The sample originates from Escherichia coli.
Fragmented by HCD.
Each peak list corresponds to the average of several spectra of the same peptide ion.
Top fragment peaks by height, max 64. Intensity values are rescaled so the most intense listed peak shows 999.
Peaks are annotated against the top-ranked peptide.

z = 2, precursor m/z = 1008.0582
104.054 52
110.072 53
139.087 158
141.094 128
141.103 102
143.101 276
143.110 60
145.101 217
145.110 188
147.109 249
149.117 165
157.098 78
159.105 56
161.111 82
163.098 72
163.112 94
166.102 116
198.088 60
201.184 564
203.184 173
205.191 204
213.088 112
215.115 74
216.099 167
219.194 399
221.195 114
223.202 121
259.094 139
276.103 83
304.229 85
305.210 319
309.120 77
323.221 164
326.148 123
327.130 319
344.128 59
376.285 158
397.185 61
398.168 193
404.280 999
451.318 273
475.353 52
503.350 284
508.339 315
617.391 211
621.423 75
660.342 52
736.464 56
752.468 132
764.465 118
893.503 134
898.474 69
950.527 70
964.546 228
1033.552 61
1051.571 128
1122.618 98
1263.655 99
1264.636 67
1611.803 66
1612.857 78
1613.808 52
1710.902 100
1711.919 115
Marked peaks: y1 451.318, y2 508.339, y3 621.423, y4 752.468, y6 964.546, y8 1122.618, b1 404.280, b2 503.350, b3 617.391, b4 764.465, b5 893.503, b6 950.527, b7 1051.571, b9 1263.655, b7-H2O 1033.552, a1 376.285, a2 475.353, a4 736.464, PDM internal 344.128, Imm-M 104.054, intact tag 305.210
Best match: [+304.2054]-VVNFEGTPDMIGK[+304.2054]
Posterior probability: 99%
Modified residues: an iTRAQ 8-plex tag on the N-terminus and an iTRAQ 8-plex tag on K13; Molecular formula: C76[13C]14H147N21[15N]2O26S; Protein's organism: Escherichia coli; Residues the ladder does not order: P8-D9